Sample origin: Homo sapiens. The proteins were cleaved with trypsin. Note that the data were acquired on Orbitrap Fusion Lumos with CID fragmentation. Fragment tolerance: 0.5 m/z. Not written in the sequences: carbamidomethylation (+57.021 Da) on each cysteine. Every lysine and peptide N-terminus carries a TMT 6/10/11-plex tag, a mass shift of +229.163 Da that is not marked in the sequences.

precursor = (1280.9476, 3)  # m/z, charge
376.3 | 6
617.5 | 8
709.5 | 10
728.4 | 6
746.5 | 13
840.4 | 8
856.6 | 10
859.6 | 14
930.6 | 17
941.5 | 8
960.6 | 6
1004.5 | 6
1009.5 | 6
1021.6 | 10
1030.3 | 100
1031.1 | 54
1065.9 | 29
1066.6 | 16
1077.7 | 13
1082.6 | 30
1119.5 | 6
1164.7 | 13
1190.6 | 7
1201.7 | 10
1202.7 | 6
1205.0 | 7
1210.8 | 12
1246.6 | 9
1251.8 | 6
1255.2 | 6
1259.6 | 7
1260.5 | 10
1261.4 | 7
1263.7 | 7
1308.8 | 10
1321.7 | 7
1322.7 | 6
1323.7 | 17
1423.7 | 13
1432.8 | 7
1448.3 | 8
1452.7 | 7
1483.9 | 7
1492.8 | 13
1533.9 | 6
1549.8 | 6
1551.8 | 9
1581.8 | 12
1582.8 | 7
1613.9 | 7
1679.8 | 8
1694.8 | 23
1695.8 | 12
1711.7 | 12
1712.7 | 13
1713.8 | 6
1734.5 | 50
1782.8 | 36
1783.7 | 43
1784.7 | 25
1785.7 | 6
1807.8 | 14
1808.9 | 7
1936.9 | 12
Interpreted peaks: 376.3 = y1 +K | 709.5 = y4 +FGE | 840.4 = y5 +M | 941.5 = y6 +T | 1201.7 = y8 +FL | 1694.8 = y12 | 1807.8 = y13 +I | 1030.3 = y16(2+) +PGP | 1065.9 = y17(2+) +A | 1260.5 = y20(2+) +M[+15.9949]NE | 728.4 = b5 | 1004.5 = b7 +YL | 1119.5 = b8 +D | 1190.6 = b9 +A | 1321.7 = b10 +M | 1711.7 = b13 +M[+15.9949]NE | 856.6 = b13(2+) | 1782.8 = b14 +A | 1936.9 = b16 +PG | 1205.0 = b20(2+) | 1255.2 = b21(2+) +T | 1251.8 = y20-18(2+) | 1202.7 = y8 iso1 | 1322.7 = b10 iso1 | 1695.8 = y12 iso1 | 1712.7 = b13 iso1 | 1783.7 = b14 iso1 | 1808.9 = y13 iso1
Candidate peptides:
1. NPTDAYLDAMM[+15.9949]NEAPGPINFTMFLTMFGEK	highly likely
2. NPTDAYLDAM[+15.9949]MNEAPGPINFTMFLTMFGEK	less likely
The site of the modification is ambiguous.
Theoretical neutral mass: 3839.8325 Da
Error: -3.0 ppm
Intensity explained: 48%
Source protein: Myosin regulatory light chain 12B (MYL12B, O14950)
Residues the ladder does not order: N1-A5, Y6-L7, M11-E13, P15-G16, N19-F20, F23-L24, F27-E29